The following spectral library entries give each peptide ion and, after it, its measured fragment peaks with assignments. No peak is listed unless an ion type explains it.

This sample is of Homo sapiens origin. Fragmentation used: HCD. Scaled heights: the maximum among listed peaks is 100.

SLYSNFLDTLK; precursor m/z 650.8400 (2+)
129.102 2 y1-H2O
130.085 2 y1-NH3
136.075 63 Imm-Y
147.112 3 y1
173.128 100 a2
201.122 19 b2
223.106 6 int(YS-CO)
251.101 6 int(YS)
361.244 11 y3
476.270 14 y4
589.353 14 y5
736.419 11 y6
850.462 18 y7
937.498 29 y8
1083.540 4 y9-NH3
1100.550 28 y9
Conf.: firm

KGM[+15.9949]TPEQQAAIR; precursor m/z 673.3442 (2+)
169.096 3 b2-NH3
175.118 24 y1
269.159 6 b3-CH4SO
370.209 7 b4-CH4SO
416.193 6 b4-H2O
430.274 7 y4
456.747 7 y8++
498.269 5 y9-H2O++
558.334 6 y5
641.346 100 prec-CH4SO++
664.338 14 prec-H2O++
669.361 4 y6-NH3
686.393 17 y6
815.427 5 y7
912.486 100 y8
1013.536 22 y9
1153.592 27 y11-CH4SO
1217.579 6 y11
Conf.: firm